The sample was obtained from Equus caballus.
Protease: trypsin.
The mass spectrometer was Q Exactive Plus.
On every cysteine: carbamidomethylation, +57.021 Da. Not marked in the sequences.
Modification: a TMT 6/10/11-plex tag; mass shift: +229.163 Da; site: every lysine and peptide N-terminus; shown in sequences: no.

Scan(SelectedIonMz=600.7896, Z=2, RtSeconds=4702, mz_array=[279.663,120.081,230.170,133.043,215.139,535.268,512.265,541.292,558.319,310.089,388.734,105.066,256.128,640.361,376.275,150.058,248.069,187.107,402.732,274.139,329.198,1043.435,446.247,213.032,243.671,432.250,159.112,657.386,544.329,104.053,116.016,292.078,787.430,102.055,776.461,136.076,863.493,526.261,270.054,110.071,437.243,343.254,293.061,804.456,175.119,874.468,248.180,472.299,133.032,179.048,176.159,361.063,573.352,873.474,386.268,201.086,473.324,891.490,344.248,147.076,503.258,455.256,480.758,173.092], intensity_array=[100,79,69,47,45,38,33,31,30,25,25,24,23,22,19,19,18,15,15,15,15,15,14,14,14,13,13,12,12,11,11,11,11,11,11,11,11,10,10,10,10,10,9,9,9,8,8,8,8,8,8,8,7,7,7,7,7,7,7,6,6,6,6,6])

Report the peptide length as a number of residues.
Residue count: 8.

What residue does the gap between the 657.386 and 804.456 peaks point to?
gap=147.070; residue=phenylalanine (F); residue mass=147.068

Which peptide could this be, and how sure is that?
RGDVFSCM [99%]

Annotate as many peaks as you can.
104.053 (imm M); 120.081 (imm F); 133.043 (imm C(cam)); 150.058 (y1); 230.170 (tag ion); 292.078 (y2-H2O); 310.089 (y2); 329.198 (b4^2); 386.268 (b1); 402.732 (b5^2); 437.243 (b6-H2O^2); 446.247 (b6^2); 526.261 (b7^2); 541.292 (b3-NH3); 558.319 (b3); 640.361 (b4-NH3); 657.386 (b4); 776.461 (a5); 787.430 (b5-NH3); 804.456 (b5); 863.493 (a6); 873.474 (b6-H2O); 874.468 (b6-NH3); 891.490 (b6)